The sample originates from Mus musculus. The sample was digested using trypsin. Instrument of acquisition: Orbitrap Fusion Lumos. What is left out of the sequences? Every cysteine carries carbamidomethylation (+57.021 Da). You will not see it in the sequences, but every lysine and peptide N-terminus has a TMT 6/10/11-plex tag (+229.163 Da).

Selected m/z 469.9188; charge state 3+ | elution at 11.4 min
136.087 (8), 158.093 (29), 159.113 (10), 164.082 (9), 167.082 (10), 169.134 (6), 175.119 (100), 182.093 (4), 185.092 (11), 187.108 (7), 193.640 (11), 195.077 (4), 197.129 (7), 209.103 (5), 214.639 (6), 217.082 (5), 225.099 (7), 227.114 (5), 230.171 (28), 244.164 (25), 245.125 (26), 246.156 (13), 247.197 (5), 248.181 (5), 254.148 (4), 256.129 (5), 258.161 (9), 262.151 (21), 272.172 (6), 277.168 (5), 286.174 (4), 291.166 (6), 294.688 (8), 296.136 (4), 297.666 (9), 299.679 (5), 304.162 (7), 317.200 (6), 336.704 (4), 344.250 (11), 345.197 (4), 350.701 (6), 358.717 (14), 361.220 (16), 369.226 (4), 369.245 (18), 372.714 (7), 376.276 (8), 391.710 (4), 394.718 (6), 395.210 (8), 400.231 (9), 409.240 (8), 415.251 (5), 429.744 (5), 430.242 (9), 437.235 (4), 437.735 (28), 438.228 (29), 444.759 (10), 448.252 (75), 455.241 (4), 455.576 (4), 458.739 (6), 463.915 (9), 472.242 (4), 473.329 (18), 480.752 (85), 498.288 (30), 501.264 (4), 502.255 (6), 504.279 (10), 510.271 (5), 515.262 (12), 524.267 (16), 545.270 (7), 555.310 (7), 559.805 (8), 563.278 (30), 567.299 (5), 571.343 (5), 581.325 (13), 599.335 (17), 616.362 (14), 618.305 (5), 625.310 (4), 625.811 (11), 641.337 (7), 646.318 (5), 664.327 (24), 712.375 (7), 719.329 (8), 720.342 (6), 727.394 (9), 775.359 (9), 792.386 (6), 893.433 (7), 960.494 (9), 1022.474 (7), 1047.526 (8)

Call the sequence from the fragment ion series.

With m/z 469.9188 and charge 3+, the precursor has a neutral mass of 1406.735 Da.

y series | from C-terminus | start H2O + H+ (19.018):
y1 175.119: +156.101 = R
y2 262.151: +87.032 = S
y3 361.220: +99.069 = V
y4 448.252: +87.032 = S
y5 563.278: +115.026 = D
y6 664.327: +101.049 = T
y7 792.386: +128.059 = Q
y8 893.433: +101.047 = T
y9 1022.474: +129.041 = E
Step from the last y ion to MH+: 385.27 = R with the terminal +229.16

For the b series, read from the N-terminus and start from a proton (1.007):
b? 616.362: +615.355 = a gap of unknown composition
b? 960.494: +344.132 = a gap of unknown composition
b? 1047.526: +87.032 = S
From the last b ion up to MH+ less water: 342.21 = a gap of unknown composition

The peptide comes out as RETQTDSVSR, calculated mass 1406.732 Da.

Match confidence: almost certain
Ion assignments:
  175.119 y_1
  480.752 b_6^2+
  448.252 y_4
  498.288 b_2-17
  563.278 y_5
  158.093 y_1-17
  230.171 intact tag
  245.125 y_2-17
  664.327 y_6
  262.151 y_2
  599.335 b_3-17
  361.220 y_3
  524.267 b_7^2+
  616.362 b_3
  515.262 b_7-18^2+
  193.640 b_1^2+
  159.113 internal SV-28
  430.242 y_4-18
  775.359 y_7-17
  463.915 parent-18^3+
  960.494 b_6
  258.161 b_2^2+
  727.394 b_4-17
  1047.526 b_7
  893.433 y_8
  372.714 b_4^2+
  187.108 internal SV
  545.270 y_5-18
  1022.474 y_9
  792.386 y_7
  299.679 b_3-18^2+
  646.318 y_6-18
  217.082 internal TD
  472.242 b_6-17^2+